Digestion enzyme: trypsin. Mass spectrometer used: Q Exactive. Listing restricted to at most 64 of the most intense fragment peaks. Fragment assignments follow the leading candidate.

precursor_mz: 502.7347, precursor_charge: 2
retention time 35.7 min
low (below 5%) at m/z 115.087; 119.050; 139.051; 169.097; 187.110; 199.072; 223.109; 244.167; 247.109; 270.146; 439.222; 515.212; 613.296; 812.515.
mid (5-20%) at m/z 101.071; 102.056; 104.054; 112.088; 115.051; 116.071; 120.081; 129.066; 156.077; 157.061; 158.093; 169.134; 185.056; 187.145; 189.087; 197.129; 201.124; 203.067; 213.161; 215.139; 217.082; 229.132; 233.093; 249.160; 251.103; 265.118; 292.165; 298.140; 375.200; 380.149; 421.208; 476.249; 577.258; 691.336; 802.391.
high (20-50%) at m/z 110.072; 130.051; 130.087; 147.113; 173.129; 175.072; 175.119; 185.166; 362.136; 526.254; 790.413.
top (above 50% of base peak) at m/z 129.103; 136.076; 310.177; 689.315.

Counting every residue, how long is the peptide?
Residue count: 8.

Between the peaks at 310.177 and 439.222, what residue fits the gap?
Between the peaks lies a gap of 129.045, matching glutamate (E), for which the residue mass is 129.043.

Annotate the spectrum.
136.076 = imm(Y), 310.177 = y2, 689.315 = y5, 129.103 = y1-H2O, 175.072 = a2, 526.254 = y4, 147.113 = y1, 173.129 = int. SI-CO, 362.136 = int. YSE-H2O, 130.087 = y1-NH3, 233.093 = int. YS-H2O, 380.149 = int. YSE, 203.067 = b2, 102.056 = imm(E), 298.140 = b3-H2O, 421.208 = y3-H2O, 217.082 = int. SE, 292.165 = y2-H2O, 251.103 = int. YS, 185.056 = b2-H2O, 189.087 = int. SE-CO, 201.124 = int. SI, 199.072 = int. SE-H2O, 223.109 = int. YS-CO, 439.222 = y3

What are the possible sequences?
DSIYSEYK
ID confidence: almost certain
Could also be: -

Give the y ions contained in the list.
y1, y2, y3, y4 and y5.

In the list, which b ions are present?
b2.

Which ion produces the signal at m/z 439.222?
Identity of m/z 439.222: y3 - the last 3 residues (EYK), charge 1+.

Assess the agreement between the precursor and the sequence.
The mass error is +5.0 ppm, as the calculated m/z is 502.7322.